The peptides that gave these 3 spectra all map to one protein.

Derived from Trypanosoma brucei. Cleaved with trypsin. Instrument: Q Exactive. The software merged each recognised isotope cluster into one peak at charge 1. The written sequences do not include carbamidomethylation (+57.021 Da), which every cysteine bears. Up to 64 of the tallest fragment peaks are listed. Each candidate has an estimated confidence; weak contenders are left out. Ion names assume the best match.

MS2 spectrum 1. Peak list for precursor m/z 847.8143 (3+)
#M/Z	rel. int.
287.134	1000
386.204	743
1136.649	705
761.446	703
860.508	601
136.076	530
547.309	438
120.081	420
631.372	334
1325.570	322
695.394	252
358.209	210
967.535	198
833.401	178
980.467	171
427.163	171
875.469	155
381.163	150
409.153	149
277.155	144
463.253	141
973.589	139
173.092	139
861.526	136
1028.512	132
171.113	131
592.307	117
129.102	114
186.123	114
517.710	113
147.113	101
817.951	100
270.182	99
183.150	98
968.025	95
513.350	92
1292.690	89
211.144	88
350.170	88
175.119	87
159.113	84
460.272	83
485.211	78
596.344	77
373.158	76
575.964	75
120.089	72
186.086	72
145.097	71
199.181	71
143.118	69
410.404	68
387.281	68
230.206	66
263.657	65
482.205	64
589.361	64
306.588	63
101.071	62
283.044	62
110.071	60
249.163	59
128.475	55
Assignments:
m/z 101.071: Imm-Q
m/z 129.102: y1-H2O
m/z 136.076: Imm-Y
m/z 145.097: a2
m/z 147.113: y1
m/z 173.092: b2
m/z 183.150: internal-PI-CO
m/z 186.086: internal-AN
m/z 211.144: internal-PI
m/z 270.182: internal-IVG
m/z 277.155: internal-LY
m/z 287.134: b3
m/z 358.209: a4
m/z 386.204: b4
m/z 460.272: y4
m/z 547.309: y5
m/z 596.344: b6
m/z 761.446: y7
m/z 860.508: y8
m/z 973.589: y9
m/z 1136.649: y10
m/z 1292.690: b13
Candidate: TANVPIVGQNGQLLYLVTLSDVVK
Confidence: 0.99

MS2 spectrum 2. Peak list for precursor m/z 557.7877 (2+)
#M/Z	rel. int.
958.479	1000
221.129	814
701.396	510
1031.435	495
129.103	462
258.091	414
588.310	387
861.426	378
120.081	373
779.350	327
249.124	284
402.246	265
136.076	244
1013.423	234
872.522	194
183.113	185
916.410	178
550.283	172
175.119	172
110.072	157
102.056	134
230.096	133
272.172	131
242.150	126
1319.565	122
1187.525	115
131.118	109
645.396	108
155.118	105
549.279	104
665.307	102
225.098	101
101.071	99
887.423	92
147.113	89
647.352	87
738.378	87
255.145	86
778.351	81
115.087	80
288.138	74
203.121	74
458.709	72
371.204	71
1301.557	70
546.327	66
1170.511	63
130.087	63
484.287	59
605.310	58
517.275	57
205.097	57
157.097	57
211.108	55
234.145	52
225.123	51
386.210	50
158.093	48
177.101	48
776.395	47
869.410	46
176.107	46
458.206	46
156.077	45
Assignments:
m/z 129.103: a2
m/z 157.097: b2
m/z 158.093: y1-NH3
m/z 175.119: y1
m/z 402.246: y4
m/z 517.275: y5
m/z 549.279: p-NH3²⁺
m/z 588.310: y6
m/z 701.396: y7
m/z 861.426: y8
m/z 958.479: y9
Candidate: GVPCIADGGLR
Confidence: 0.99

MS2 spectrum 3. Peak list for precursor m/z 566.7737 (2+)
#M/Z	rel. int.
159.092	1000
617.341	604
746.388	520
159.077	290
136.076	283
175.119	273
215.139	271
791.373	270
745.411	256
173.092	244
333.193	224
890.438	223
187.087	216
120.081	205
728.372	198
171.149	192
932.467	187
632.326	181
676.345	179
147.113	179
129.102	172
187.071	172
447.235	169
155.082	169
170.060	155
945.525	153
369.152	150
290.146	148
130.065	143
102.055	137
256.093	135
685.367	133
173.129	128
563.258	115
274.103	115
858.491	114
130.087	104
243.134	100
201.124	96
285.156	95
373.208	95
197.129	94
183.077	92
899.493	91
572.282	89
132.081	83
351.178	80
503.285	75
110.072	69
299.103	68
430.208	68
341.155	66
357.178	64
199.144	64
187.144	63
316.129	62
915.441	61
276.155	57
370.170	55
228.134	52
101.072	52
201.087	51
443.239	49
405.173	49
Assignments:
m/z 102.055: a1
m/z 129.102: y1-H2O
m/z 130.087: y1-NH3
m/z 147.113: y1
m/z 159.092: Imm-W
m/z 173.092: a2
m/z 183.077: b2-H2O
m/z 201.087: b2
m/z 285.156: internal-GLN
m/z 333.193: y2
m/z 369.152: b3-H2O
m/z 430.208: y3-NH3
m/z 447.235: y3
m/z 617.341: y5
m/z 728.372: y6-H2O
m/z 746.388: y6
m/z 915.441: y7-NH3
m/z 932.467: y7
Candidate: EAWEGLNWK
Confidence: 0.99

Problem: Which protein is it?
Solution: Inosine-5'-monophosphate dehydrogenase (Tb05.1P6.110, Q57ZS7).

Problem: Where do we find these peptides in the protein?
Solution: EAWEGLNWK (113-121), TANVPIVGQNGQLLYLVTLSDVVK (191-214), GVPCIADGGLR (345-355).

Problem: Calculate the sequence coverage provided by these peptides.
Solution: The protein has 491 residues and they cover 44 of them (9%).